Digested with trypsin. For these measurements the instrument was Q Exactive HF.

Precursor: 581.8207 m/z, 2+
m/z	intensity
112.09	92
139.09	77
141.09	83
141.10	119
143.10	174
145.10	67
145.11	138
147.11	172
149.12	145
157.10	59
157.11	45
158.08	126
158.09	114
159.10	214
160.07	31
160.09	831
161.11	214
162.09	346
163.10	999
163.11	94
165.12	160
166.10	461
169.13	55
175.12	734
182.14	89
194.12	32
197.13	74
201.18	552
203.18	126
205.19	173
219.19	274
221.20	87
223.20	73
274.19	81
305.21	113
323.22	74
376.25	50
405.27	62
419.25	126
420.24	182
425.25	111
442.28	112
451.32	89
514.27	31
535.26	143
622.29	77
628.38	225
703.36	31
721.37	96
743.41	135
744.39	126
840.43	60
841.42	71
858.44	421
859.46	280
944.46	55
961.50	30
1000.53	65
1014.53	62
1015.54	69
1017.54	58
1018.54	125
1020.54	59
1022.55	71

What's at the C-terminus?
Arginine, symbol R.

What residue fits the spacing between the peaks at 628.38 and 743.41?
The separation is 115.03, consistent with aspartate (D) at residue mass 115.03.

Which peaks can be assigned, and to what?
[(112.09, "imm R-NH3"), (157.11, "y(1)-H2O"), (158.09, "y(1)-NH3"), (175.12, "y(1)"), (305.21, "tag ion"), (420.24, "b(1)"), (425.25, "y(4)-NH3"), (442.28, "y(4)"), (535.26, "b(2)"), (622.29, "b(3)"), (628.38, "y(6)"), (703.36, "b(4)-H2O"), (721.37, "b(4)"), (743.41, "y(7)")]

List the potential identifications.
(itraq8)-DDSVPVAR - confident, 99%

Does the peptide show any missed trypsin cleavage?
Missed cleavages: none.

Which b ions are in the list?
b1, b2, b3 and b4.